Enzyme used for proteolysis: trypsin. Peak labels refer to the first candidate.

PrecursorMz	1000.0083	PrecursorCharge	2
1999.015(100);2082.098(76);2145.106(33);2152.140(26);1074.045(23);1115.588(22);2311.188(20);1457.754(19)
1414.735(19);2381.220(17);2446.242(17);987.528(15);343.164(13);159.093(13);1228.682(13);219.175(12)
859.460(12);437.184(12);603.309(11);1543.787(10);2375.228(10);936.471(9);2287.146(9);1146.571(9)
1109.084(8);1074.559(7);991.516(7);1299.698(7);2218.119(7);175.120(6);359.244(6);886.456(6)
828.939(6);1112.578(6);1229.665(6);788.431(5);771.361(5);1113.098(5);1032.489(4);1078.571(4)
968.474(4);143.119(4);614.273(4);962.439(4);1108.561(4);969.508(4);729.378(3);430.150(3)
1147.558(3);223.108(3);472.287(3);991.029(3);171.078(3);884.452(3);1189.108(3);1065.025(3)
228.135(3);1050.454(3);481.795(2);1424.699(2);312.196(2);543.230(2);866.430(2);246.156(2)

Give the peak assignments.
175.120 (y1 +R); 246.156 (y2 +A); 359.244 (y3 +L); 603.309 (y5 +ED); 788.431 (y6 +K[Carbamidomethyl]); 859.460 (y7 +A); 987.528 (y8 +Q); 1115.588 (y9 +Q); 1228.682 (y10 +L); 1299.698 (y11 +A); 1414.735 (y12 +D); 1543.787 (y13 +E); 828.939 (y14^2 +L); 886.456 (y15^2 +D); 228.135 (b2 +LN); 343.164 (b3 +D); 771.361 (b7); 884.452 (b8 +L); 969.508 (y8-H2O); 866.430 (b8-H2O); 991.029 (parent-H2O^2); 991.516 (parent-NH3^2); 1999.015 (parent)

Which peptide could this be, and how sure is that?
LNDLEDALQQAK[Carbamidomethyl]EDLAR
Estimated confidence: 85%
Runners-up: anything else, probability 15%